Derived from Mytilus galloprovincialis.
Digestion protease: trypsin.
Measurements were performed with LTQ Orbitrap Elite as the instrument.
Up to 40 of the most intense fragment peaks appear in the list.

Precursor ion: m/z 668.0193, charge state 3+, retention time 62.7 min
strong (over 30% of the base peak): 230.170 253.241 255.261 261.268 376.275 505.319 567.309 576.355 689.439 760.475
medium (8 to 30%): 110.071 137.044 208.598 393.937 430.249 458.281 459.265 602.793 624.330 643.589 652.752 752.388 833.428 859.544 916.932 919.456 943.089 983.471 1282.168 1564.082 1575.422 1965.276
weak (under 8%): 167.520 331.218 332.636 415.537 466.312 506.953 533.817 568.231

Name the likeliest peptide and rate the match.
(tmt)-EAHGQSGSC(cam)VALAEK(tmt) (firm)

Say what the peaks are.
{"110.071": "Imm-H", "230.170": "intact tag", "331.218": "a1", "376.275": "y1", "430.249": "b2", "505.319": "y2", "567.309": "b3", "576.355": "y3", "624.330": "b4", "689.439": "y4", "752.388": "b5", "760.475": "y5", "859.544": "y6", "983.471": "b8"}

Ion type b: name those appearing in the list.
b2, b3, b4, b5 and b8.

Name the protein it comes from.
Argininosuccinate lyase (MGAL_10B042487, A0A8B6D9X9), residues 333 to 347.

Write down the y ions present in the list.
y1, y2, y3, y4, y5 and y6.